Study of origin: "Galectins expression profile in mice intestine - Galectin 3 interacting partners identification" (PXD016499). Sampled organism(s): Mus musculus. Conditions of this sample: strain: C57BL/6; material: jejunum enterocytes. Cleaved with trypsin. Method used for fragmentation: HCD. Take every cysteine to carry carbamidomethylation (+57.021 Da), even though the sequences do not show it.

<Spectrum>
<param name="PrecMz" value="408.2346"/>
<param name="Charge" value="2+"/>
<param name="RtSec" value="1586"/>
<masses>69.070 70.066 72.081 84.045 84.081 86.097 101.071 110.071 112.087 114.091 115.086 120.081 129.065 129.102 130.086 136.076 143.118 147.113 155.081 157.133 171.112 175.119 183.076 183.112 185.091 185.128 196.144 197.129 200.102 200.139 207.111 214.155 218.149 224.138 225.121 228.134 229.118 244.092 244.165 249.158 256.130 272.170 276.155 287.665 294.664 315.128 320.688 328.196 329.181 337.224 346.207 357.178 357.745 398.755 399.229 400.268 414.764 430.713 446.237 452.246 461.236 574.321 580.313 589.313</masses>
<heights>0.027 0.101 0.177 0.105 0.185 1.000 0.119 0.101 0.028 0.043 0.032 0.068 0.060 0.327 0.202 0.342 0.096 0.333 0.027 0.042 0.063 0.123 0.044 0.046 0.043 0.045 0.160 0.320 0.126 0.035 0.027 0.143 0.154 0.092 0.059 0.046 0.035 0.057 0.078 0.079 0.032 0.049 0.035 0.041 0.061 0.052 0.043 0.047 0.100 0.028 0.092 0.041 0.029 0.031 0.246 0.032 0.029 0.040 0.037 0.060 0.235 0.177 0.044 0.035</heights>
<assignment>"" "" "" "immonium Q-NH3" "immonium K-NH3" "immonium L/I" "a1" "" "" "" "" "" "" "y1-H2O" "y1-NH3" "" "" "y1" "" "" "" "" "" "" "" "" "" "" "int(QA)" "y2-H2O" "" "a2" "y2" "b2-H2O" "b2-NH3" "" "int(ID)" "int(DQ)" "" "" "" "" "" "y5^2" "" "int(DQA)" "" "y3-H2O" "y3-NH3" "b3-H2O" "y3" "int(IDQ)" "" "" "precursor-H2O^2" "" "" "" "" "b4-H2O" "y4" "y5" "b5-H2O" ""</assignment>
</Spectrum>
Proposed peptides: {"QLIDQAK": 0.98}
Mods: none
Elemental formula: C35H62N10O12
Error: -0.3 ppm
Share of listed intensity explained: 61%
Bond coverage: 5 of 6
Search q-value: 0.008
Source protein: Copper homeostasis protein cutC homolog (Cutc, Q9D8X1)
Location: 186-192
Organism: Mus musculus
Residues the ladder does not order: Q1-L2